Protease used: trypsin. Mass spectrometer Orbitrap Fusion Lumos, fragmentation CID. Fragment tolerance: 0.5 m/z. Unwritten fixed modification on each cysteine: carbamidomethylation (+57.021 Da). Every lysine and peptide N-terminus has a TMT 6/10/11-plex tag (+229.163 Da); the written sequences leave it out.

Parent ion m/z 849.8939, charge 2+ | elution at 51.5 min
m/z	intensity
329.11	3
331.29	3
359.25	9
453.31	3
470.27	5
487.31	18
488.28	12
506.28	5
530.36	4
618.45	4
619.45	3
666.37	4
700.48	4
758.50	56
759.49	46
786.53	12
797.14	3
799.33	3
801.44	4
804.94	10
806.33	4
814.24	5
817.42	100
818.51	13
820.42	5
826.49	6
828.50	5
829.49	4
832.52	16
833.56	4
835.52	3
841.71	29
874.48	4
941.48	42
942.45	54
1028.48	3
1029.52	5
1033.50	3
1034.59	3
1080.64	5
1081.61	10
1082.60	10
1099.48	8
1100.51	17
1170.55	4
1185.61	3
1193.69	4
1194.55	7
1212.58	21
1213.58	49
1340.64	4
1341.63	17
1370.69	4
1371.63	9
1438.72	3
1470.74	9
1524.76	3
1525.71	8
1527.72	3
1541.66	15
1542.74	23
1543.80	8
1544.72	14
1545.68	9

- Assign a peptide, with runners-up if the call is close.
  EFCCDSALPQSR 99%

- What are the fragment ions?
  331.29 a1 | 359.25 b1 | 470.27 y4-NH3 | 487.31 y4 | 506.28 b2 | 666.37 b3 | 758.50 y7 | 826.49 b4 | 841.71 precursor-NH3++ | 941.48 b5 | 1028.48 b6 | 1033.50 y9 | 1081.61 b7-H2O | 1099.48 b7 | 1193.69 y10 | 1194.55 b8-H2O | 1212.58 b8 | 1340.64 y11 | 1524.76 b11

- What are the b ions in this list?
  b1, b2, b3, b4, b5, b6, b7, b8 and b11.

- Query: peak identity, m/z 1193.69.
  The ion y10 gives the peak at m/z 1193.69; it corresponds to the last 10 residues (CCDSALPQSR), charge 1+.

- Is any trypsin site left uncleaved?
  Zero.

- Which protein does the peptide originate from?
  DNA mismatch repair protein Msh3 (MSH3, P20585), residues 139 to 150.